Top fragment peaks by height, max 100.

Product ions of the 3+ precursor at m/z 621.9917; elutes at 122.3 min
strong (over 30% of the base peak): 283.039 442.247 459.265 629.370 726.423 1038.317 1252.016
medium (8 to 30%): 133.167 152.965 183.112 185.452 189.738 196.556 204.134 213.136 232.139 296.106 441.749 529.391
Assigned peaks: 726.423 y7, 629.370 y6, 459.265 y4, 442.247 y4-NH3, 232.139 y2
Ranking:
1) AFTGFIVDADTPGIQVGR | toss-up
Measured neutral mass: 1862.953 Da

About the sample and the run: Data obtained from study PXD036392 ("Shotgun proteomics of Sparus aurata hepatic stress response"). Species of origin: Sparus aurata. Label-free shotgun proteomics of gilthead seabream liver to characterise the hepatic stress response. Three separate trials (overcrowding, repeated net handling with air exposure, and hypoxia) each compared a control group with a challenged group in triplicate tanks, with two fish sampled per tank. Digestion protease: trypsin. Which instrument? Q Exactive.